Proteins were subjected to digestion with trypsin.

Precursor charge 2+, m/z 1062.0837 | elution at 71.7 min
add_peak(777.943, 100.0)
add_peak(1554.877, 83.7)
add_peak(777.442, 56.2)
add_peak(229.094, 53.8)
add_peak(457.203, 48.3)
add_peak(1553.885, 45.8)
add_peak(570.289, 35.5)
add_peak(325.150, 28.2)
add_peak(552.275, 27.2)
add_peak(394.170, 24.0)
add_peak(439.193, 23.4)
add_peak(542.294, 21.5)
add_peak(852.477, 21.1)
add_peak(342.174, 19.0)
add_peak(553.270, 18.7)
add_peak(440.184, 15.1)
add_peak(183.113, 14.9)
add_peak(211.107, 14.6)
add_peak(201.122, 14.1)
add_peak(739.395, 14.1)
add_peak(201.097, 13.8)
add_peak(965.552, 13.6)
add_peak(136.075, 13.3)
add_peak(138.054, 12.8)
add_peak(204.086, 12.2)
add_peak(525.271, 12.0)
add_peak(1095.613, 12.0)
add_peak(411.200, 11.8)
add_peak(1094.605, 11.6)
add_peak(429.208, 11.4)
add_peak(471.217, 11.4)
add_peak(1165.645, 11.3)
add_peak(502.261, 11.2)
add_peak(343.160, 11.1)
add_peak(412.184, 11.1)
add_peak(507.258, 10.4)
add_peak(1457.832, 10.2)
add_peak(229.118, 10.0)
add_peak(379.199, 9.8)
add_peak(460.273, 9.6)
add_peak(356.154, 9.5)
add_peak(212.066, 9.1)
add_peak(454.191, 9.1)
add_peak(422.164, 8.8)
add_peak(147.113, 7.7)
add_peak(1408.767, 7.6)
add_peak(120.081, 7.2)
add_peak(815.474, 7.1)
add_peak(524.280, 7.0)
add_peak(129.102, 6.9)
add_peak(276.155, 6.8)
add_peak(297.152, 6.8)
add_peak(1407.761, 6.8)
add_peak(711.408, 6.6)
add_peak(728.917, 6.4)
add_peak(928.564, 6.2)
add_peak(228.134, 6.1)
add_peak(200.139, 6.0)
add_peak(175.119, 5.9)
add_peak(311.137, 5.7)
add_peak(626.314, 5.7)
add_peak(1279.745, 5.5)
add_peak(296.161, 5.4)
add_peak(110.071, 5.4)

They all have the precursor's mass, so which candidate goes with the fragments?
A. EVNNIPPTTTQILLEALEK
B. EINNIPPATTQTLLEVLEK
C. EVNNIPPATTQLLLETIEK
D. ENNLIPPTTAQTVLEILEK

A. The b and y ions that match come to 11 for A, 3 for B, 9 for C and 3 for D.

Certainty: 99%
Fragment ions:
129.102,y1-H2O
147.113,y1
201.122,a2
211.107,b2-H2O
229.118,b2
276.155,y2
296.161,internal PPT
325.150,b3-H2O
342.174,internal NNI
343.160,b3
429.208,a4
439.193,b4-H2O
457.203,b4
460.273,y4
542.294,a5
552.275,b5-H2O
570.289,b5
626.314,internal PPTTTQ
728.917,y13++
777.442,y14++
777.943,y14++ M+1
928.564,y8
1553.885,y14
1554.877,y14 M+1